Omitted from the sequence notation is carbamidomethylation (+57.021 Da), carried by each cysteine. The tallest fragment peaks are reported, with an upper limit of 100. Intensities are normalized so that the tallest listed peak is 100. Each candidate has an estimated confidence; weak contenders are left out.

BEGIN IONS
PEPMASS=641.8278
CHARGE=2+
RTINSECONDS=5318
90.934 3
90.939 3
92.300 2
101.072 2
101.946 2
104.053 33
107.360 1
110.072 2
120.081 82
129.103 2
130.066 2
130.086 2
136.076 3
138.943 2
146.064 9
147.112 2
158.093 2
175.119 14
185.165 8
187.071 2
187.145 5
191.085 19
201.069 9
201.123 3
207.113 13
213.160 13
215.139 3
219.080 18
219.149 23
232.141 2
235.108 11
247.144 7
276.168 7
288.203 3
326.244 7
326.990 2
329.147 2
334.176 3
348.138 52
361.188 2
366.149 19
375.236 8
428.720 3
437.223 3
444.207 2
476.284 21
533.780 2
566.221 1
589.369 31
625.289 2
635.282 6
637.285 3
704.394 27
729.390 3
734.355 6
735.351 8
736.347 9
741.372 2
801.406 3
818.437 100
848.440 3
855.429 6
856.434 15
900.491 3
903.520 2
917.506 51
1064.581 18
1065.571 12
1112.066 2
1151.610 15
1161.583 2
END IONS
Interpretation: MSFVNDLTVTR - 99%
Molecular formula: C55H91N15O18S | Intensity explained: 78% | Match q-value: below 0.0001 | Protein match: Adipocyte plasma membrane-associated protein (Apmap, Q9D7N9) | Taxon: Mus musculus | Precursor neutral mass: 1281.641 Da | Residues the ladder does not order: none
Annotation:
175.12	y1
276.17	y2
375.24	y3
476.28	y4
589.37	y5
704.39	y6
818.44	y7
917.51	y8
1064.58	y9
1151.61	y10
219.08	b2
366.15	b3
158.09	y1-17
801.41	y7-17
201.07	b2-18
348.14	b3-18
191.09	a2
187.15	internal-LT-28
201.12	internal-TV
207.11	internal-SF-28
215.14	internal-LT
219.15	internal-FV-28
235.11	internal-SF
247.14	internal-FV
329.15	internal-VND
334.18	internal-SFV
361.19	internal-FVN
444.21	internal-NDLT
104.05	immonium M
120.08	immonium F

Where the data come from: Organism of origin: Mus musculus. Sample conditions: strain: MC38; tumor type: colorectal cancer; extract: membrane-enriched fraction. Proteins were digested with trypsin. Setup: Q Exactive, HCD.